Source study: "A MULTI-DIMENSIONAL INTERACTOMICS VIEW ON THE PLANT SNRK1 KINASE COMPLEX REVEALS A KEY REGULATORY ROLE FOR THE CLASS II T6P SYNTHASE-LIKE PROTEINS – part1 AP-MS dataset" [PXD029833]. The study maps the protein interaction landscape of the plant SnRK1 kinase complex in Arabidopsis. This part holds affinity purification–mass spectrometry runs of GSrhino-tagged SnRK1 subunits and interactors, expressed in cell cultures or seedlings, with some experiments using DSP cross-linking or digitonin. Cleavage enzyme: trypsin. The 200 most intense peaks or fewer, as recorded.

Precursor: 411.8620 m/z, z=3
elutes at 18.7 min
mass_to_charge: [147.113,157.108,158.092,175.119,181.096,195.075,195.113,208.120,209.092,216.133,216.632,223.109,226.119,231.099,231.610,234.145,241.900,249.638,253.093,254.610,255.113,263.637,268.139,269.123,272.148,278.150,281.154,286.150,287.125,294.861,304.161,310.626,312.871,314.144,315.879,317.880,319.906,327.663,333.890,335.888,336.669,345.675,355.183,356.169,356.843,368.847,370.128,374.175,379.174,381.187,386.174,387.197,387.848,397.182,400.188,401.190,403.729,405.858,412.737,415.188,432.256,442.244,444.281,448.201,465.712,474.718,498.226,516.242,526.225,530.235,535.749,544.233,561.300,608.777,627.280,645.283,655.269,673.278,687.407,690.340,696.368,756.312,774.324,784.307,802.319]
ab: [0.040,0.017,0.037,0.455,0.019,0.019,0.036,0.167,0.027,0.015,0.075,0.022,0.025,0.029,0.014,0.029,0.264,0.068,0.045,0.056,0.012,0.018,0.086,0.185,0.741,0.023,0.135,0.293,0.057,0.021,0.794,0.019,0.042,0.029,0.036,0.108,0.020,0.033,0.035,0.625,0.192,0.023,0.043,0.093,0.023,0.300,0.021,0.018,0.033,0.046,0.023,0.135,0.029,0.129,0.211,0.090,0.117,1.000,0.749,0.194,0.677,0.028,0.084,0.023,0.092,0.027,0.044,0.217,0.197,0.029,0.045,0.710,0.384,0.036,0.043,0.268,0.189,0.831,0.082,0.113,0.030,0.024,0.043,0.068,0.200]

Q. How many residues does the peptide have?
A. The peptide is 9 residues long.

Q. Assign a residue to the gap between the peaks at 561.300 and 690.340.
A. Difference 129.040, in line with glutamate (E) (residue mass 129.043).

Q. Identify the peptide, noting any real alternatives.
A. EREEEEKER - 90%

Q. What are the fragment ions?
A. [(405.858, "p-H2O 3+"), (673.278, "b5"), (304.161, "y2"), (272.148, "y4-H2O 2+"), (544.233, "b4"), (432.256, "y3"), (175.119, "y1"), (561.300, "y4"), (368.847, "y8 3+"), (286.150, "b2"), (645.283, "a5"), (516.242, "a4"), (802.319, "b6"), (526.225, "b4-H2O"), (415.188, "b3"), (336.669, "y5-H2O 2+"), (655.269, "b5-H2O"), (269.123, "b2-NH3"), (208.120, "y3-NH3 2+"), (281.154, "y4 2+"), (387.197, "a3"), (397.182, "b3-H2O"), (690.340, "y5"), (465.712, "b7 2+"), (268.139, "b2-H2O"), (216.632, "y3 2+"), (784.307, "b6-H2O"), (774.324, "a6"), (158.092, "y1-NH3"), (530.235, "b8 2+"), (474.718, "y7 2+"), (345.675, "y5 2+"), (157.108, "y1-H2O")]